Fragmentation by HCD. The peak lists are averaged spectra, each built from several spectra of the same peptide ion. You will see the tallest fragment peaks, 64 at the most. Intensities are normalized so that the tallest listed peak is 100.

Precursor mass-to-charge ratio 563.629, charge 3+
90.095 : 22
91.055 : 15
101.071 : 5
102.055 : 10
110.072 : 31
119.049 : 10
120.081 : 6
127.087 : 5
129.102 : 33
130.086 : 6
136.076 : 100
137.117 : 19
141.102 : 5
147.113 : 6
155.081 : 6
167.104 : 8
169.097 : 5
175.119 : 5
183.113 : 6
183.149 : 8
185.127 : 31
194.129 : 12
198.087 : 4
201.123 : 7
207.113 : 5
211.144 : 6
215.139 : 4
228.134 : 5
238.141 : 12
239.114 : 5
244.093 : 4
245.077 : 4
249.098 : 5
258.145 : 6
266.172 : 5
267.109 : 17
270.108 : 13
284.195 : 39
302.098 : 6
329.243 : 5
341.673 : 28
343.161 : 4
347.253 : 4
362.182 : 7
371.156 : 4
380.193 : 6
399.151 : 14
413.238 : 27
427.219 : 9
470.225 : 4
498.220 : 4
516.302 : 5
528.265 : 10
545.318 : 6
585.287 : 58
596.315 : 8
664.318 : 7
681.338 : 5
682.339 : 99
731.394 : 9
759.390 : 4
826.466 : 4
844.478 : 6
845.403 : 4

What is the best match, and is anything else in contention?
IK(+8.01)HEIGSAYPGDEVR(+10.01)
Confidence in the match: 0.99

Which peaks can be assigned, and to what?
imm Y at 136.076, y(6) at 682.339, y(5) at 585.287, y(2) at 284.195, y(1) at 185.127, imm H at 110.072, y(6)^2 at 341.673, y(3) at 413.238, internal HE at 267.109, internal PGDE at 399.151, internal PGD at 270.108, imm E at 102.055, y(4) at 528.265, internal HEI-H2O at 362.182, b(8) at 844.478, internal IGS at 258.145, internal GDE at 302.098, internal PG at 155.081, internal HEI at 380.193, internal HE-H2O at 249.098, internal PG-CO at 127.087, b(4) at 516.302, internal HE-CO at 239.114, internal PGDEV at 498.220, b(8)-H2O at 826.466, internal DE at 245.077, y(7) at 845.403